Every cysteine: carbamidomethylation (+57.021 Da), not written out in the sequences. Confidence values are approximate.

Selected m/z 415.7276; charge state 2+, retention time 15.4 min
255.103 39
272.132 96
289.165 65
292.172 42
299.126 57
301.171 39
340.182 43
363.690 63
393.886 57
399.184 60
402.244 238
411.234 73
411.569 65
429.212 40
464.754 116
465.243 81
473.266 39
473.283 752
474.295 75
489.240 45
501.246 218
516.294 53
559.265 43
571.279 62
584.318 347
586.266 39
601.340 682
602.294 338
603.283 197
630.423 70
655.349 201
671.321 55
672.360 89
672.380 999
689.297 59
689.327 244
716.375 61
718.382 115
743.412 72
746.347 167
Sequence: SAAQALNR (almost certain, 99%)
Modified residues: none | Elemental formula: C33H59N13O12 | Error: +0.0 ppm | Explained intensity: 57% | Backbone bonds with an ion: 6 of 7 | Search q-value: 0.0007 | Protein match: HEAT repeat domain-containing protein (NEF87_001299, A0ABY6HRA4) | Protein's organism: Candidatus Lokiarchaeum | Precursor neutral mass: 829.441 Da | Order not fixed by the main ion series: N7-R8
Explained peaks:
255.103 39 ?
272.132 96 y2-NH3
289.165 65 y2
292.172 42 ?
299.126 57 ?
301.171 39 y5^2+
340.182 43 ?
363.690 63 ?
393.886 57 ?
399.184 60 ?
402.244 238 y3
411.234 73 ?
411.569 65 ?
429.212 40 b5
464.754 116 ?
465.243 81 ?
473.266 39 ?
473.283 752 y4
474.295 75 ?
489.240 45 ?
501.246 218 ?
516.294 53 ?
559.265 43 ?
571.279 62 ?
584.318 347 y5-NH3
586.266 39 ?
601.340 682 y5
602.294 338 ?
603.283 197 ?
630.423 70 ?
655.349 201 y6-NH3
671.321 55 ?
672.360 89 ?
672.380 999 y6
689.297 59 ?
689.327 244 ?
716.375 61 ?
718.382 115 ?
743.412 72 y7
746.347 167 ?

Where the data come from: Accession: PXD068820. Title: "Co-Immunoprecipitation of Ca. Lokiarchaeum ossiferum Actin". In terms of species, the sample is from Candidatus Lokiarchaeum ossiferum. Sample conditions: material: formaldehyde-crosslinked cell lysate; treatment: anti-Lokiactin antibody pull-down; extract: immunoprecipitation, on-bead digest. Cleavage enzyme: trypsin. Instrument for these spectra: timsTOF HT.